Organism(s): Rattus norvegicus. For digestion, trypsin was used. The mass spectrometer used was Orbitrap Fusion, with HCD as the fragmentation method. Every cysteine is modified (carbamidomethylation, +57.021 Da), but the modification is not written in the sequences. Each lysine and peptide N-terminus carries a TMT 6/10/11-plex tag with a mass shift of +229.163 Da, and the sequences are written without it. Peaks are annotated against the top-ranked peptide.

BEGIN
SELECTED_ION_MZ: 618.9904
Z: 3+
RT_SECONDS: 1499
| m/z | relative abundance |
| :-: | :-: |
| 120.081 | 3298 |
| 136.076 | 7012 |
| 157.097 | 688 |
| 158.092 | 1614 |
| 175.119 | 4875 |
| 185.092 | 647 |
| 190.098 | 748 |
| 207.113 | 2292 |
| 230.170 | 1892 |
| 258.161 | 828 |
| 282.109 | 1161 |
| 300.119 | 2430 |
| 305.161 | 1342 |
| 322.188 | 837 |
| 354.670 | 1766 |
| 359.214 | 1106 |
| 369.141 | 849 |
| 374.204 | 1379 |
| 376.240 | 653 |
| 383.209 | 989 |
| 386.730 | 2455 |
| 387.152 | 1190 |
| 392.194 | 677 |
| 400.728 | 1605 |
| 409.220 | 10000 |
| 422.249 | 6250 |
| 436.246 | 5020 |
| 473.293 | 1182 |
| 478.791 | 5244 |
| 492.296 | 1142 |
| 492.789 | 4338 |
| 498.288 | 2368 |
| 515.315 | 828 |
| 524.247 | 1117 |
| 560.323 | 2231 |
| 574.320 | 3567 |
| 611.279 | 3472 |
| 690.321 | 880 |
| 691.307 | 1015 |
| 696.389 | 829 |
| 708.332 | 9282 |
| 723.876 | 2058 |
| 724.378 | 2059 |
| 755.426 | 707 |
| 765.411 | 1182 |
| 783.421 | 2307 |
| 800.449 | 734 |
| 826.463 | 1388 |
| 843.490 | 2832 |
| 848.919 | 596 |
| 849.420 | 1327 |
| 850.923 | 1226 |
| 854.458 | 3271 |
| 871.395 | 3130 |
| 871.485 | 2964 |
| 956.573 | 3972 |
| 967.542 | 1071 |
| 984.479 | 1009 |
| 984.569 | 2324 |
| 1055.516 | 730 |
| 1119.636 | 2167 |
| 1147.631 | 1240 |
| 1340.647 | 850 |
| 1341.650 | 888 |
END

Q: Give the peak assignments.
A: 175.12 = y1 +R, 322.19 = y2 +F, 409.22 = y3 +S, 524.25 = y4 +D, 611.28 = y5 +S, 708.33 = y6 +P, 354.67 = y6++, 871.40 = y7 +Y, 984.48 = y8 +I, 1055.52 = y9 +A, 1340.65 = y12 +PTS, 359.21 = b1 +E, 515.32 = b2 +R, 258.16 = b2++, 800.45 = b5 +PTS, 400.73 = b5++, 871.49 = b6 +A, 436.25 = b6++, 984.57 = b7 +I, 492.79 = b7++, 1147.63 = b8 +Y, 574.32 = b8++, 723.88 = b11++ +PSD, 158.09 = y1-NH3, 305.16 = y2-NH3, 392.19 = y3-NH3, 690.32 = y6-H2O, 691.31 = y6-NH3, 498.29 = b2-NH3, 696.39 = b4-NH3, 783.42 = b5-NH3, 854.46 = b6-NH3, 967.54 = b7-NH3, 843.49 = a6, 956.57 = a7, 1119.64 = a8, 157.10 = internal PS-CO, 185.09 = internal PS, 282.11 = internal PSD-H2O, 300.12 = internal PSD, 387.15 = internal PSDS, 120.08 = imm(F), 136.08 = imm(Y), 230.17 = tag ion, 724.38 = b11++ isotope, 1341.65 = y12 isotope

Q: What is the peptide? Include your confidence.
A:
- ERPTSAIYPSDSFR (prob. 99%)

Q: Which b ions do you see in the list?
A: b1, b2, b5, b6, b7, b8 and b11.

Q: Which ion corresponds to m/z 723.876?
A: The ion b11++ gives the peak at m/z 723.876; it corresponds to the first 11 residues (ERPTSAIYPSD), charge 2+.

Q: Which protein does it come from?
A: Rho guanine nucleotide exchange factor 2 (Arhgef2, Q5FVC2), residues 118 to 131 (other genes whose proteins hold it: 1).